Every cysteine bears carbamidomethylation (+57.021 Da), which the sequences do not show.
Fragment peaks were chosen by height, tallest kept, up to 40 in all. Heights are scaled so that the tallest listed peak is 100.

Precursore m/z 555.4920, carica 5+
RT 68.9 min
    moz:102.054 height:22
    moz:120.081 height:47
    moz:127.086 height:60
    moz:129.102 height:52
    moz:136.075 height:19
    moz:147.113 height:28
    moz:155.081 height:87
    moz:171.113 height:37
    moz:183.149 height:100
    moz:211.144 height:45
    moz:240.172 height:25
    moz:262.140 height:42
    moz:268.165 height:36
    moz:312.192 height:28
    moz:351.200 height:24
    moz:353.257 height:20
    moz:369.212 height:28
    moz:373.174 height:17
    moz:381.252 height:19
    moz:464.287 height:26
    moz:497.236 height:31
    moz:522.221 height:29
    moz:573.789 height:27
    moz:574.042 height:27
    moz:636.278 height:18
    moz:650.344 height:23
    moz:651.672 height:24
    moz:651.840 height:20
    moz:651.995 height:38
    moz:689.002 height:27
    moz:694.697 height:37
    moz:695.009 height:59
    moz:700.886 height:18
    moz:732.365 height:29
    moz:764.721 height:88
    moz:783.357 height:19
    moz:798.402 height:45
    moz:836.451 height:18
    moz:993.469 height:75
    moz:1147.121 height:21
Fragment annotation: y1 +K at 147.113, y2 +D at 262.140, y4 +ME at 522.221, y8 at 993.469, y8(2+) at 497.236, y17(3+) at 732.365, y18(3+) +P at 764.721, y19(3+) +T at 798.402, b2 +IG at 171.113, b3 +P at 268.165, b4 +I at 381.252, y1-H2O at 129.102, y3-H2O at 373.174, b5-H2O at 464.287, a3 at 240.172, a4 at 353.257, GP-CO internal at 127.086, GP internal at 155.081, PI-CO internal at 183.149, PI internal at 211.144, PIT internal at 312.192, GPIT internal at 369.212, imm E at 102.054, imm F at 120.081, imm Y at 136.075
Best hit: IGPITPLEFYREHVKPLFNMEDK
Match probability: 99%
Competing matches: n/a
Formula: C129H197N31O35S
Precursor error: -2.6 ppm
Intensity explained: 72%
Protein: Bleomycin hydrolase (BLMH, Q13867)
Precursor neutral mass: 2772.424 Da
Order taken from the database: I1-G2, L7-K15, P16-N19, M20-E21

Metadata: The biological material was derived from Homo sapiens. Digest: trypsin. Precursor fragmentation: HCD.